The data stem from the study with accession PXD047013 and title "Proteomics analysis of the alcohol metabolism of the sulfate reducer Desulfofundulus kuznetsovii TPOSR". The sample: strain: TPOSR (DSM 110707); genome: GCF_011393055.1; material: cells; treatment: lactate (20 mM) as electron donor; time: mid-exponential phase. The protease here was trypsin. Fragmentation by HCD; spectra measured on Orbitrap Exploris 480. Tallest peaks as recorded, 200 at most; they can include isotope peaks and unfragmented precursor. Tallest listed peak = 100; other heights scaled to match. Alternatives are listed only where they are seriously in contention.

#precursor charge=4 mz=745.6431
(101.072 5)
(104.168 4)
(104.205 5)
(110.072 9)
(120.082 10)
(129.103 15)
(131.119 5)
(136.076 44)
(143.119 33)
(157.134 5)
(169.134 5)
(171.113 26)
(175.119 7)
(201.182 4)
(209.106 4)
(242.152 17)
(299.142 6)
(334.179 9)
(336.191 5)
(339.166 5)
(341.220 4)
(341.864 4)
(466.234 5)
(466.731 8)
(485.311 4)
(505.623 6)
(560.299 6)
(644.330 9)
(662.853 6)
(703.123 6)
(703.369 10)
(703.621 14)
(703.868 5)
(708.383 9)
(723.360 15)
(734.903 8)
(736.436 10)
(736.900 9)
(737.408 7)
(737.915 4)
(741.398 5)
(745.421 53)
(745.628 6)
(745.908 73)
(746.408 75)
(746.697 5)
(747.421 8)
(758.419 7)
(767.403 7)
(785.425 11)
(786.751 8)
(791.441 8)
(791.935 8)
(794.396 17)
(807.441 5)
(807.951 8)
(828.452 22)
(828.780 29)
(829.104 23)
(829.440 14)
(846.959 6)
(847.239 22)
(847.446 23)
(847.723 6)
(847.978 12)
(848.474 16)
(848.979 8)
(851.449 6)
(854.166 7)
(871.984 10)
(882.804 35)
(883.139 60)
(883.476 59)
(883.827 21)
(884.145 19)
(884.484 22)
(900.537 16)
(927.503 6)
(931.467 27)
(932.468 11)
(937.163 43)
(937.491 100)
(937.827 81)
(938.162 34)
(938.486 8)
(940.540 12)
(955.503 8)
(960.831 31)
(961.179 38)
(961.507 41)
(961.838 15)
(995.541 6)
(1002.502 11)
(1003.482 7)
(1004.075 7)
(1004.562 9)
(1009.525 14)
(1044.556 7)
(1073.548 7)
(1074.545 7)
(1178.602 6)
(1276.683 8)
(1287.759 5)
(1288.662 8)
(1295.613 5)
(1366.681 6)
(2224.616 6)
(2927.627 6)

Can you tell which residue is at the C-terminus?
R, that is, arginine.

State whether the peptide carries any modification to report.
No, none to report.

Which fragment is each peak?
  175.119 y(1)
  560.299 y(4)
  723.360 y(5)
  794.396 y(6)
  931.467 y(7)
  466.234 y(7)++
  1002.502 y(8)
  1073.548 y(9)
  644.330 y(11)++
  708.383 y(12)++
  505.623 y(13)+++
  807.441 y(14)++
  785.425 y(20)+++
  828.452 y(21)+++
  882.804 y(22)+++
  937.163 y(23)+++
  703.123 y(23)++++
  960.831 y(24)+++
  171.113 b(2)
  334.179 b(3)
  1366.681 b(11)
  846.959 b(14)++
  143.119 a(2)
  741.398 precursor-NH3++++
  101.072 imm Q
  110.072 imm H
  136.076 imm Y
  703.369 y(23)++++ 13C
  703.621 y(23)++++ 13C2
  703.868 y(23)++++ 13C3
  828.780 y(21)+++ 13C
  883.139 y(22)+++ 13C
  883.476 y(22)+++ 13C2
  932.468 y(7) 13C
  937.491 y(23)+++ 13C
  937.827 y(23)+++ 13C2
  938.162 y(23)+++ 13C3
  1074.545 y(9) 13C

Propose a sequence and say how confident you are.
VAYYEDQLRDLVVKTLAAHAYWQAR [99%]